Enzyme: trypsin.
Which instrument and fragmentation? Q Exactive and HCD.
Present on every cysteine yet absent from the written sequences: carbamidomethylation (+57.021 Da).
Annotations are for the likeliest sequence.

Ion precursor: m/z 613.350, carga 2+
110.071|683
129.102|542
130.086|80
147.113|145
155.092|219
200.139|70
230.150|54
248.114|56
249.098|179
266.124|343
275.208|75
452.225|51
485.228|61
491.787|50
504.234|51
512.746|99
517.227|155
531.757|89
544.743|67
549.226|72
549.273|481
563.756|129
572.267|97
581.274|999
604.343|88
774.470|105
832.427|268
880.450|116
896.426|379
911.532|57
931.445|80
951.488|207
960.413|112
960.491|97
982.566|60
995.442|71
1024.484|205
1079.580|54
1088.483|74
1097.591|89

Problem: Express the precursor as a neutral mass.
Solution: A neutral mass of 1224.685 Da follows from (m/z − 1.00728) × 2.

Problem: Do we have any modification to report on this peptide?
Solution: Yes, it carries deamidation on N6.

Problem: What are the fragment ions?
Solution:
ion	m/z
y1 +K	147.113
y2 +K	275.208
y7	774.470
y8 +H	911.532
y9 +A	982.566
y9²⁺	491.787
y10 +D	1097.591
b4	452.225
b8	880.450
b9 +A	951.488
b10 +K	1079.580
y1-H2O	129.102
y1-NH3	130.086
parent-H2O²⁺	604.343
imm. H	110.071

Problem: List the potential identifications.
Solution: KDAHSN[Deamidated]LLAKK (85%)

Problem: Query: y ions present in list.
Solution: y1, y2, y7, y8, y9 and y10.

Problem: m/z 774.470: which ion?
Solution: The peak at m/z 774.470 is the ion y7, which here means the last 7 residues (SNLLAKK), charge 1+.

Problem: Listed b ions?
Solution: b4, b8, b9 and b10.